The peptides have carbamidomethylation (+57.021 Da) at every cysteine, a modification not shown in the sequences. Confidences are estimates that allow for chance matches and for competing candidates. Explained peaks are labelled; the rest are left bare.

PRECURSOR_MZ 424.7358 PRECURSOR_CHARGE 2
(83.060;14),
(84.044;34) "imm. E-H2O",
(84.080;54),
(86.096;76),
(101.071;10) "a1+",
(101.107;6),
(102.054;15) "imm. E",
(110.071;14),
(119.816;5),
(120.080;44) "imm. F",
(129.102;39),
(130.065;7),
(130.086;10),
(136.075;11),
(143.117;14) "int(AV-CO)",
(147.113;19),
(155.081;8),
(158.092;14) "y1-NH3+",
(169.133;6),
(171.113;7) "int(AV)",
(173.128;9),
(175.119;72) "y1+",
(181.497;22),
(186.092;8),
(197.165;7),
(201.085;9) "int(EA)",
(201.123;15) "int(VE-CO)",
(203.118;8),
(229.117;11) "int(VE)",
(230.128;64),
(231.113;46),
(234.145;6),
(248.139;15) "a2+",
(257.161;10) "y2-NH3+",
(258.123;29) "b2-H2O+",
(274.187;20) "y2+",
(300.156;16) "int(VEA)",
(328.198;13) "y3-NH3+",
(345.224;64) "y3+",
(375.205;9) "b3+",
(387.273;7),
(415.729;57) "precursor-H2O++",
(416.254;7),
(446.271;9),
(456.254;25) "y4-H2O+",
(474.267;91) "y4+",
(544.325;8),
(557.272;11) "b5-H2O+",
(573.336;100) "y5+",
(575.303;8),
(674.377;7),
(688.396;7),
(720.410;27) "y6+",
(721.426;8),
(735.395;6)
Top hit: QFVEAVR (99%)
PTMs: none | Molecular formula: C38H61N11O11 | Mass error: +2.2 ppm | Backbone bonds with an ion: 6 of 6 | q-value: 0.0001 | From protein: Poly(ADP-ribose) polymerase and DNA-Ligase Zn-finger region domain-containing protein (TGME49_293510, A0A125YUF2) | Organism: Toxoplasma gondii | Measured neutral mass: 847.457 Da

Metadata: Derived from Toxoplasma gondii ME49. Experimental condition: strain: ME49; extract: in-gel tryptic digest. Proteins were digested with trypsin. For these measurements the instrument was Orbitrap Eclipse.